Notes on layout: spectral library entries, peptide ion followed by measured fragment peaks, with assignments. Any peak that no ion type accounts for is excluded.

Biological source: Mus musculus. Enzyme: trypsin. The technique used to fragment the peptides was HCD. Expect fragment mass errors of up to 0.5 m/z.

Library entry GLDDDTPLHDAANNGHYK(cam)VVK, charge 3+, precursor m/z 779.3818
(110.1 0.091) [imm(H)]
(129.2 0.093) [y1-H2O]
(130.2 0.097) [y1-NH3]
(143.1 1.000) [a2]
(147.2 0.167) [y1]
(171.1 0.363) [b2]
(246.2 0.113) [y2]
(286.2 0.159) [b3]
(345.2 0.073) [y3]
(401.2 0.083) [b4]
(415.9 0.076) [y6²⁺]
(444.5 0.061) [y7²⁺]
(516.1 0.064) [b5]
(530.3 0.102) [y4]
(574.1 0.087) [y15³⁺]
(599.2 0.079) [b6-H2O]
(607.8 0.101) [y16³⁺]
(617.2 0.097) [b6]
(629.5 0.067) [y11²⁺]
(684.5 0.119) [y18³⁺]
(686.9 0.084) [y12²⁺]
(693.4 0.146) [y5]
(694.4 0.067) [y5+i]
(755.6 0.436) [y13²⁺]
(812.2 0.094) [y14²⁺]
(830.4 0.069) [y6]
(860.6 0.949) [y15²⁺]
(887.4 0.091) [y7]
(911.2 0.352) [y16²⁺]
(968.7 0.067) [y17²⁺]
Estimated confidence: 90%